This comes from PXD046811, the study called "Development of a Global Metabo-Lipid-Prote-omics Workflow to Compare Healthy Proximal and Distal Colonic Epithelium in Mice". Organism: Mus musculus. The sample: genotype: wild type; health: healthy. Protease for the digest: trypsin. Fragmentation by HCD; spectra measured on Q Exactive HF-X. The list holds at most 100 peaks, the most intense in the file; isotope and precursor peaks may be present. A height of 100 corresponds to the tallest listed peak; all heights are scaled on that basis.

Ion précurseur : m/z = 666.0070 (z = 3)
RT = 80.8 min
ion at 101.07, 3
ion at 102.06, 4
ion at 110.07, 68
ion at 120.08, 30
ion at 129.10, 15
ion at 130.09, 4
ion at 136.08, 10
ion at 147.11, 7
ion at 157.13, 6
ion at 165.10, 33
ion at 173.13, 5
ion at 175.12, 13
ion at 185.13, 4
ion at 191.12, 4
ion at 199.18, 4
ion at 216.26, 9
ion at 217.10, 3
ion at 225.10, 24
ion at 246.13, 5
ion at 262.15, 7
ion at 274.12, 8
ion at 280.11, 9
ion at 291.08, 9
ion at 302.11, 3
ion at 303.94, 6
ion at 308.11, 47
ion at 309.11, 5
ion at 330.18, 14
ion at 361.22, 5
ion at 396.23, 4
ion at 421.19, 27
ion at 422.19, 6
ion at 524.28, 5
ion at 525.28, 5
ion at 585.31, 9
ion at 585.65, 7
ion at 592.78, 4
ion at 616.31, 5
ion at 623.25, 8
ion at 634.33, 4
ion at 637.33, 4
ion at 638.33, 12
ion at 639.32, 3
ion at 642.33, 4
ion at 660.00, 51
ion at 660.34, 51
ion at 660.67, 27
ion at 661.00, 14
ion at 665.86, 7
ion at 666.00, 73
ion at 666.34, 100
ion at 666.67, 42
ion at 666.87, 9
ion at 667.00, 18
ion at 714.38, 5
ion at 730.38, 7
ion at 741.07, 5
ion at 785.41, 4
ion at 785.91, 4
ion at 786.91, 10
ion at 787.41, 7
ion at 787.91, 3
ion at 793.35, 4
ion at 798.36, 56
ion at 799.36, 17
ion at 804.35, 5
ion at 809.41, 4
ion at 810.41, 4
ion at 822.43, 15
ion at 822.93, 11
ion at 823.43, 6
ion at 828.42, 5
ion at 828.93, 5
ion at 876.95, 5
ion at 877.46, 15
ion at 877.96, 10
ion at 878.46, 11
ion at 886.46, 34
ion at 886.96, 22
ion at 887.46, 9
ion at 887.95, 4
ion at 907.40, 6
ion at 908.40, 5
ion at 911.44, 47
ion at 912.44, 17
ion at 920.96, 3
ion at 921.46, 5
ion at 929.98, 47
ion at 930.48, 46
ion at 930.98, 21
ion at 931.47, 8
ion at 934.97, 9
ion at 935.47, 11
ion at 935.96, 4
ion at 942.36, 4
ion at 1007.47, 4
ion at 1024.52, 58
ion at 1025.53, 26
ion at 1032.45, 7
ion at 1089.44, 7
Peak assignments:
* 101.07 = Imm-Q
* 102.06 = Imm-E
* 110.07 = Imm-H
* 175.12 = y1
* 225.10 = b2
* 330.18 = y5²⁺
* 616.31 = y10²⁺
* 642.33 = y5-NH3
* 660.00 = precursor-H2O³⁺
* 660.34 = precursor-H2O³⁺ isotope
* 660.67 = precursor-H2O³⁺ 2nd isotope
* 661.00 = precursor-H2O³⁺ 3rd isotope
* 666.00 = precursor³⁺
* 666.34 = precursor³⁺ isotope
* 666.67 = precursor³⁺ 2nd isotope
* 667.00 = precursor³⁺ 3rd isotope
* 730.38 = y12²⁺
* 786.91 = y13²⁺
* 787.41 = y13²⁺ isotope
* 787.91 = y13²⁺ 2nd isotope
* 822.43 = y14²⁺
* 822.93 = y14²⁺ isotope
* 877.46 = y15-H2O²⁺
* 886.46 = y15²⁺
* 886.96 = y15²⁺ isotope
* 887.46 = y15²⁺ 2nd isotope
* 911.44 = b16²⁺
* 920.96 = y16-H2O²⁺
* 921.46 = y16-NH3²⁺
* 929.98 = y16²⁺
* 930.48 = y16²⁺ isotope
* 930.98 = y16²⁺ 2nd isotope
* 931.47 = y16²⁺ 3rd isotope
Putative peptide: HSQALVEMAEQLEQARR, secure, 99%
Modifications: none
Molecular formula: C82H138N28O28S
Monoisotopic mass: 1994.9956 Da
Mass error: +1.8 ppm
Cleavages seen: 8 of 16
Species: Mus musculus
Residues whose order the peaks leave open: V6-E7, M8-L12, E13-R16
Another precursor seems to contribute: FC(cam)LIC(cam)NYVSR [z=2] - y2 262.15, b2 308.11, y3 361.22, b3 421.19, y4 524.28, y5 638.33, y6 798.36, y8 1024.52